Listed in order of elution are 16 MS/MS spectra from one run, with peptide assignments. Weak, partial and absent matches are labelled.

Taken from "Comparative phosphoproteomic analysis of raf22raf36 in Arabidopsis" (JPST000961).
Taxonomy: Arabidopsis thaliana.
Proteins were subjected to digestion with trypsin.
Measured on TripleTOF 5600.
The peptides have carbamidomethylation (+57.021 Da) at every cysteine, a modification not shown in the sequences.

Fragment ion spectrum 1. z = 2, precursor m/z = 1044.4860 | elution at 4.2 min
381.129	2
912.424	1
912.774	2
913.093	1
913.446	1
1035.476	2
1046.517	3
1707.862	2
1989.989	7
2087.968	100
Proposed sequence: GRS[Phospho]PAFNALAATFESQNAR
ID confidence: 0.60
Other candidates: another sequence or form - 0.40
Neutral mass: 2086.957 Da
Peak annotations: b_3 381.129; precursor-18^2+ 1035.476; y_16 1707.862; precursor 2087.968

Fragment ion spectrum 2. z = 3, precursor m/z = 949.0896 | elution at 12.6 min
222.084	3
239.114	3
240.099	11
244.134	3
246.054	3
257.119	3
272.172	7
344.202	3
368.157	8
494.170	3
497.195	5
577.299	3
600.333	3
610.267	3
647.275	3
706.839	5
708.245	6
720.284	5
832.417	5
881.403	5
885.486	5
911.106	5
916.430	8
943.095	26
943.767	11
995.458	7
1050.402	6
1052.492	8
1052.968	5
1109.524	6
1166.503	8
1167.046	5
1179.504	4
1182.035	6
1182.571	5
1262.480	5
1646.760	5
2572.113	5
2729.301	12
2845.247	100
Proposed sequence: QQQENNNDLDSFFNS[Phospho]VSRPSSVPR
ID confidence: 0.45
Other candidates: QQQENNNDLDSFFNSVSRPSS[Phospho]VPR - 0.15; QQQENNNDLDSFFNSVSRPS[Phospho]SVPR - 0.10; QQQENNNDLDSFFNSVS[Phospho]RPSSVPR - 0.10; another sequence or form - 0.20
The site of the modification is ambiguous.
Neutral mass: 2844.247 Da
Peak annotations for the leading candidate: b_2-18 239.114; b_2-17 240.099; b_2 257.119; y_2 272.172; b_3-17 368.157; b_4-17 497.195; b_5-18 610.267; y_12^2+ 706.839; y_15-98^2+ 832.417; y_15^2+ 881.403; y_8 885.486; precursor-98^3+ 916.430; precursor-18^3+ 943.095; y_17^2+ 995.458; y_18^2+ 1052.492; y_20^2+ 1166.503; y_21-98^2+ 1182.035; y_14 1646.760; y_22-17 2572.113; precursor 2845.247

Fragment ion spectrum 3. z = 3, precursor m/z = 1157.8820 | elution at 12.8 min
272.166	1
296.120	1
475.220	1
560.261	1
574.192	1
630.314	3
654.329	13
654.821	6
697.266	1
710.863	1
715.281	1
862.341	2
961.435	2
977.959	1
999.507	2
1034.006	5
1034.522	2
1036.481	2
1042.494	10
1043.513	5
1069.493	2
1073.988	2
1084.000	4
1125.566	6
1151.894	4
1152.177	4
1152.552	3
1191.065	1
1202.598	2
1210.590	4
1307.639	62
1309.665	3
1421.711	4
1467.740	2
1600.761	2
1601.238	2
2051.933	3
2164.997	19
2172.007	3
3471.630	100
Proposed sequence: S[Phospho]PEHALFTKPVYDQTEQLPPAPWETQEPR
ID confidence: 0.90
Other candidates: none in contention
Neutral mass: 3470.624 Da
Peak annotations: y_2 272.166; b_3-98 296.120; internal-PVYD 475.220; y_5 630.314; y_11^2+ 654.329; b_6-18 697.266; y_12^2+ 710.863; b_6 715.281; b_7 862.341; b_18-98^2+ 1034.006; y_8 1042.494; b_18-18^2+ 1073.988; y_18-18^2+ 1084.000; precursor-18^3+ 1151.894; y_20^2+ 1191.065; y_10 1210.590; y_11 1307.639; b_13-98 1467.740; b_27^2+ 1600.761; b_17 2051.933; b_18 2164.997; precursor 3471.630

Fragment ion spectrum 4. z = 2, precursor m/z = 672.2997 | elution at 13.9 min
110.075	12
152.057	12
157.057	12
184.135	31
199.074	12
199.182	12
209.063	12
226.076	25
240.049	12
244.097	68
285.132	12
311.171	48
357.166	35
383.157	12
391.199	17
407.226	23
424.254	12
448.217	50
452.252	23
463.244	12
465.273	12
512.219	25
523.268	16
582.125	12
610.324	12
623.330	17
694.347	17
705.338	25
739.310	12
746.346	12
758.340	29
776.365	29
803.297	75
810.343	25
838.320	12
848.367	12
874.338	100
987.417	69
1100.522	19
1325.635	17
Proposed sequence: ENIIASASS[Phospho]PM[Oxidation]K
ID confidence: 0.60
Other candidates: ENIIASAS[Phospho]SPM[Oxidation]K - 0.20; ENIIAS[Phospho]ASSPM[Oxidation]K - 0.05
The site of the modification is ambiguous.
Neutral mass: 1342.585 Da
Peak annotations for the leading candidate: b_2 244.097; y_3 391.199; b_4-18 452.252; b_6-18 610.324; y_8-98 776.365; y_7 803.297; y_8-64 810.343; y_8 874.338; y_9 987.417; y_10 1100.522

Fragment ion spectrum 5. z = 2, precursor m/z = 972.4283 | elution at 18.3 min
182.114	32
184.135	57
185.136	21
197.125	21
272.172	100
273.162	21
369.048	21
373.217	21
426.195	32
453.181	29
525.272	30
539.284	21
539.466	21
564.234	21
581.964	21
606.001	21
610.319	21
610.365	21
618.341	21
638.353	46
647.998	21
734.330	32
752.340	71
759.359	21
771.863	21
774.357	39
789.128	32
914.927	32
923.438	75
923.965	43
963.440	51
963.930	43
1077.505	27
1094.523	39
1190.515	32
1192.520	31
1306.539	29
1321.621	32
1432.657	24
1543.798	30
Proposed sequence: VPEAQIT[Phospho]NSATPTTT[Phospho]PR
ID confidence: 0.25
Other candidates: VPEAQITNS[Phospho]ATPTTT[Phospho]PR - 0.15; VPEAQIT[Phospho]NSATPTT[Phospho]TPR - 0.10; VPEAQITNSAT[Phospho]PTTT[Phospho]PR - 0.10; another sequence or form - 0.40
The site of the modification is ambiguous.
Neutral mass: 1942.842 Da
Peak annotations for the leading candidate: b_2 197.125; y_2 272.172; internal-PEAQ 426.195; y_3 453.181; b_5 525.272; internal-PEAQI 539.284; b_6 638.353; y_6-18 734.330; y_6 752.340; precursor-98^2+ 923.438; precursor-18^2+ 963.440; precursor-17^2+ 963.930; b_11 1192.520; y_12-98 1321.621

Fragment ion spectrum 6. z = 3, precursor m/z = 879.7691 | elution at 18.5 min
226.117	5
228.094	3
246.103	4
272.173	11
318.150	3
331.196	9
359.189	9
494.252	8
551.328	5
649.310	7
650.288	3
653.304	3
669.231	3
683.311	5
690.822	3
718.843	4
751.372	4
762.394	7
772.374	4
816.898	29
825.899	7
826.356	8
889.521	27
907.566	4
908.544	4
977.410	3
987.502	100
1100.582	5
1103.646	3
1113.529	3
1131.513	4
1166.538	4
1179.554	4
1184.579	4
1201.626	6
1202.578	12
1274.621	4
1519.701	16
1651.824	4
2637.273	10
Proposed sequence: TSGLPSQTSGAGSAYATLPQLPLS[Phospho]PR
ID confidence: 0.90
Other candidates: none in contention
Neutral mass: 2636.285 Da
Peak annotations: internal-PQ 226.117; b_3-18 228.094; y_2 272.173; a_4 331.196; b_4 359.189; y_8^2+ 494.252; y_5-98 551.328; y_5 649.310; y_6 762.394; b_8 772.374; y_15-18^2+ 816.898; y_8-98 889.521; y_8 987.502; y_9 1100.582; y_10-98 1103.646; b_13-18 1113.529; b_13 1131.513; y_10 1201.626; b_14 1202.578; b_17-18 1519.701; precursor 2637.273

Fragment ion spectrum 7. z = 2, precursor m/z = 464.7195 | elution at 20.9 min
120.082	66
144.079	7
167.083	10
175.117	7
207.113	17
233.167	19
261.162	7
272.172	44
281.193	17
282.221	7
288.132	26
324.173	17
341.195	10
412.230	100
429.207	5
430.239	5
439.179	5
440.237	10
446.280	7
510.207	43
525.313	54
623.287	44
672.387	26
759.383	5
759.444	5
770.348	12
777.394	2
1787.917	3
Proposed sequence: ASFIAS[Phospho]PR
ID confidence: 0.99
Other candidates: none in contention
Protein's organism: Arabidopsis thaliana; Neutral mass: 927.424 Da
Peak annotations: imm(F) 120.082; y_1 175.117; y_2 272.172; b_3-18 288.132; y_3-98 341.195; y_4-98 412.230; y_7^2+ 429.207; y_3 439.179; y_4 510.207; y_5-98 525.313; y_5 623.287; y_6-98 672.387; y_6 770.348

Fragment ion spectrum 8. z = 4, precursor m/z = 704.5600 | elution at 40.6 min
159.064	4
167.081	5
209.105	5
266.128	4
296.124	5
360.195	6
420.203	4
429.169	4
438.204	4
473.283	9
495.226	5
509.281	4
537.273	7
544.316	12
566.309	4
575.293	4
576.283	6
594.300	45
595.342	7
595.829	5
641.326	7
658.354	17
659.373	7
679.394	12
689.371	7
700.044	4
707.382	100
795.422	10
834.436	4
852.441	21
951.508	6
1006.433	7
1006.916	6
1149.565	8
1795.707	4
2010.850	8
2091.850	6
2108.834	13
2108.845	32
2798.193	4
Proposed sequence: AHGTAVGLPSEDDM[Oxidation]GNS[Phospho]EVGHNALGAGR
ID confidence: 0.95
Other candidates: none in contention
Neutral mass: 2814.211 Da
Peak annotations: b_2 209.105; b_3 266.128; y_4 360.195; b_5-18 420.203; b_5 438.204; y_5 473.283; a_6 509.281; b_6 537.273; y_6 544.316; y_12-98^2+ 575.293; b_7-18 576.283; b_7 594.300; y_7-17 641.326; y_7 658.354; b_8-18 689.371; precursor-18^4+ 700.044; b_8 707.382; y_8 795.422; y_9 852.441; y_10 951.508; y_12-98 1149.565; y_17 1795.707; y_20-98 2010.850; y_20 2108.834

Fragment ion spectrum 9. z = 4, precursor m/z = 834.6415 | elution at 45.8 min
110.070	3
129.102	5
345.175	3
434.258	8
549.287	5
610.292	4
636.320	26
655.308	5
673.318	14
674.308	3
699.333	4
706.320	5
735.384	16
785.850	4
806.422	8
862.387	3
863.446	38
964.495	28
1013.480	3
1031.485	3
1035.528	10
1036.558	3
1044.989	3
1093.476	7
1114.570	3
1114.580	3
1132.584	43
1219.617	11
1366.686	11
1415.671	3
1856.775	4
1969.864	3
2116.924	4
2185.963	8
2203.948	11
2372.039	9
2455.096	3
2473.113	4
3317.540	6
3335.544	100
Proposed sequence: KTDGSTT[Phospho]PAYAHGQHHSIFSPATGAVSDSSLK
ID confidence: 0.30
Other candidates: KTDGS[Phospho]TTPAYAHGQHHSIFSPATGAVSDSSLK - 0.20; KTDGSTTPAY[Phospho]AHGQHHSIFSPATGAVSDSSLK - 0.15; KTDGSTTPAYAHGQHHS[Phospho]IFSPATGAVSDSSLK - 0.10; another sequence or form - 0.25
The site of the modification is ambiguous.
Neutral mass: 3334.537 Da
Peak annotations for the leading candidate: imm(H) 110.070; y_1-18 129.102; b_3 345.175; y_4 434.258; y_5 549.287; y_6 636.320; b_7-98 673.318; b_14-98^2+ 699.333; b_19^3+ 706.320; y_7 735.384; y_8 806.422; y_9 863.446; y_10 964.495; y_11 1035.528; b_20-18^2+ 1093.476; y_12-18 1114.570; y_12 1132.584; y_13 1219.617; y_14 1366.686; b_17 1856.775; b_18 1969.864; b_19 2116.924; b_20-18 2185.963; b_20 2203.948; b_22 2372.039; b_23-18 2455.096; b_23 2473.113; precursor 3335.544

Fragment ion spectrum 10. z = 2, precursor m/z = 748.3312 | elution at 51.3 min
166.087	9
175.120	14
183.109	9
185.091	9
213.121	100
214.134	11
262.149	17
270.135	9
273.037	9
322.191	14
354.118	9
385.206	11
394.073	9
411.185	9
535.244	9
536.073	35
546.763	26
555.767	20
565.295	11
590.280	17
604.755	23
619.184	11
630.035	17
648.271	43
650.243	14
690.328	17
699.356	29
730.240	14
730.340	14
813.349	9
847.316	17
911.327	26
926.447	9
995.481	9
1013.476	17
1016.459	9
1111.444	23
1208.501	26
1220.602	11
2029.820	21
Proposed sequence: ISSPSLTM[Oxidation]S[Phospho]SSFR
ID confidence: 0.30
Other candidates: ISSPSLTM[Oxidation]SSS[Phospho]FR - 0.30; ISSPSLTM[Oxidation]SS[Phospho]SFR - 0.20; ISSPSLT[Phospho]M[Oxidation]SSSFR - 0.15
The site of the modification is ambiguous.
Neutral mass: 1494.648 Da
Peak annotations for the leading candidate: y_1 175.120; y_2 322.191; b_4 385.206; y_10-98^2+ 555.767; y_10^2+ 604.755; y_11^2+ 648.271; y_7-98 813.349; y_7 911.327; y_8-98 926.447; y_9-98 1013.476; y_9 1111.444; y_10 1208.501

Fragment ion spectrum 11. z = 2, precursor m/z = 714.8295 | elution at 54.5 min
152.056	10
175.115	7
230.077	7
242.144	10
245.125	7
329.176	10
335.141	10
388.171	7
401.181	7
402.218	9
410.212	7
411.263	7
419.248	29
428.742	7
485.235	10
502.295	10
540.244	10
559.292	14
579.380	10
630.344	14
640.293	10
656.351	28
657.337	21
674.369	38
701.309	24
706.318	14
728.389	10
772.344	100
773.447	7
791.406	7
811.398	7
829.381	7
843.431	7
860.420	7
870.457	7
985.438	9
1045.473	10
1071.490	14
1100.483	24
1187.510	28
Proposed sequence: GAISDNVATT[Phospho]PFR
ID confidence: 0.85
Other candidates: GAISDNVAT[Phospho]TPFR - 0.15
The site of the modification is ambiguous.
Protein's organism: Arabidopsis thaliana; Neutral mass: 1427.644 Da
Peak annotations for the leading candidate: internal-DN 230.077; b_4 329.176; y_3-17 402.218; y_3 419.248; b_6-18 540.244; b_7-17 640.293; y_6-98 674.369; y_5 701.309; precursor-17^2+ 706.318; y_6 772.344; b_9-18 811.398; y_8 985.438; y_9 1100.483; y_10 1187.510

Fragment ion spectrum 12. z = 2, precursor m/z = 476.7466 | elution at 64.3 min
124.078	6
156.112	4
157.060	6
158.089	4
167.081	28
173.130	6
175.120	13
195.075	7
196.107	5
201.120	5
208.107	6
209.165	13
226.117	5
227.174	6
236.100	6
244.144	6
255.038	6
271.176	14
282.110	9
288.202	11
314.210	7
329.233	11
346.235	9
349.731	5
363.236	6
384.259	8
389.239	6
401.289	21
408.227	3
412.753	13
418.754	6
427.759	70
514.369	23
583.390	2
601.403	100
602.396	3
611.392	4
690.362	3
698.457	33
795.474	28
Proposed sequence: SS[Phospho]PSLLLR
ID confidence: 0.80
Other candidates: S[Phospho]SPSLLLR - 0.20
The site of the modification is ambiguous.
Protein's organism: Arabidopsis thaliana; Neutral mass: 951.479 Da
Peak annotations for the leading candidate: b_2-98 157.060; y_1-17 158.089; y_1 175.120; internal-LL 227.174; b_2 255.038; y_2-17 271.176; y_2 288.202; internal-SLL 314.210; y_6^2+ 349.731; y_3-17 384.259; y_3 401.289; precursor-98^2+ 427.759; y_4 514.369; y_5-18 583.390; y_5 601.403; y_6 698.457

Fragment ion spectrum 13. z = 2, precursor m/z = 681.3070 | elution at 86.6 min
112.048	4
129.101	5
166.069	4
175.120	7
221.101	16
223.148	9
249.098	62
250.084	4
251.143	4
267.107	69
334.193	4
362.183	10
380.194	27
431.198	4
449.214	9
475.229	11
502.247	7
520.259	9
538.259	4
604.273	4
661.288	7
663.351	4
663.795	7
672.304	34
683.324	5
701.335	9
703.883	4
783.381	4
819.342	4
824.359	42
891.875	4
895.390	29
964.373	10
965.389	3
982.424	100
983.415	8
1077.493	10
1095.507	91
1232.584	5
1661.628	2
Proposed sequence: EHISAYGEGNER
ID confidence: 0.99
Other candidates: none in contention
Neutral mass: 1360.599 Da
Peak annotations: y_1 175.120; b_2-18 249.098; b_2 267.107; b_3-18 362.183; b_3 380.194; b_4-18 449.214; y_4 475.229; b_5-18 520.259; b_5 538.259; y_5 604.273; y_6 661.288; precursor-18^2+ 672.304; b_6-18 683.324; b_6 701.335; y_7 824.359; y_8 895.390; y_9-17 965.389; y_9 982.424; y_10-18 1077.493; y_10 1095.507; y_11 1232.584

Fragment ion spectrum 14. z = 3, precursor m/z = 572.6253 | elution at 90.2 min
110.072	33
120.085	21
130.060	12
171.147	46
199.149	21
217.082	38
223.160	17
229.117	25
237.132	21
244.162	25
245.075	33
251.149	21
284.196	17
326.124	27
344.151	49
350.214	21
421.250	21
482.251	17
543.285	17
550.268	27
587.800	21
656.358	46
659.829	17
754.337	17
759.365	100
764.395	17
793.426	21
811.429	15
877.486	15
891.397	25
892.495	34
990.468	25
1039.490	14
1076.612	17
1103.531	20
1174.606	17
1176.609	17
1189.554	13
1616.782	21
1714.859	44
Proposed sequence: VVDEVAIVHLTES[Phospho]PK
ID confidence: 0.90
Other candidates: VVDEVAIVHLT[Phospho]ESPK - 0.05
The site of the modification is ambiguous.
Neutral mass: 1714.854 Da
Peak annotations for the leading candidate: imm(H) 110.072; a_2 171.147; internal-DE-28 217.082; internal-EV 229.117; y_2 244.162; internal-DE 245.075; internal-HL 251.149; internal-VAI 284.196; y_5-98 543.285; y_10^2+ 587.800; y_6-98 656.358; y_6 754.337; y_13^2+ 759.365; y_7-98 793.426; y_7 891.397; y_8-98 892.495; y_8 990.468; y_10-98 1076.612; y_9 1103.531; y_10 1174.606; y_14 1616.782

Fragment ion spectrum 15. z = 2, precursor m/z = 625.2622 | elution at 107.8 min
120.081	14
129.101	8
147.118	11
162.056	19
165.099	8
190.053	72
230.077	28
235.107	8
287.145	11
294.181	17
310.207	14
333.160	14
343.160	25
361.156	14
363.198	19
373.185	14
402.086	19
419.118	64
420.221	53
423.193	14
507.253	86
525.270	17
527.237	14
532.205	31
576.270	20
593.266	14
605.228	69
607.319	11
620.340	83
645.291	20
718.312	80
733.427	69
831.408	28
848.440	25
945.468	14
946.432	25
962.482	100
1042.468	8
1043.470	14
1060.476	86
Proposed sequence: [Acetyl]-M[Oxidation]NDLLSGS[Phospho]FK
ID confidence: 0.99
Other candidates: none in contention
Neutral mass: 1248.510 Da
Peak annotations: imm(F) 120.081; y_1-18 129.101; a_1 162.056; b_1 190.053; internal-ND 230.077; y_2 294.181; internal-NDL 343.160; y_3-98 363.198; b_3 419.118; y_4-98 420.221; y_5-98 507.253; b_4 532.205; precursor-98^2+ 576.270; precursor-64^2+ 593.266; y_5 605.228; y_6-98 620.340; b_5 645.291; y_6 718.312; y_7-98 733.427; y_7 831.408; y_8-98 848.440; y_8 946.432; y_9-98 962.482; y_9-18 1042.468; y_9 1060.476

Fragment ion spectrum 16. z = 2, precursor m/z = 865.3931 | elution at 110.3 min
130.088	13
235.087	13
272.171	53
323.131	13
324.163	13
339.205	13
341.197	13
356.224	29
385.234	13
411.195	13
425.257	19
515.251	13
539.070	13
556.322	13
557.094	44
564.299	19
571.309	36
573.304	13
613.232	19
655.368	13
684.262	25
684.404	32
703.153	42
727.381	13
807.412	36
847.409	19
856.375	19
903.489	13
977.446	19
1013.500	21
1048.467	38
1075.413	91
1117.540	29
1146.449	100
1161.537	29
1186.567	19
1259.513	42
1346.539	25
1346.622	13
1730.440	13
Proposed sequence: VGGGLSLAFEDASSS[Phospho]PR
ID confidence: 0.95
Other candidates: none in contention
Neutral mass: 1728.772 Da
Peak annotations: y_2 272.171; y_3-98 341.197; y_5-98 515.251; y_5 613.232; b_8 655.368; y_6 684.262; precursor-18^2+ 856.375; y_9-98 977.446; y_10-98 1048.467; y_9 1075.413; b_12 1117.540; y_10 1146.449; y_11-98 1161.537; b_13-18 1186.567; y_11 1259.513; y_12 1346.539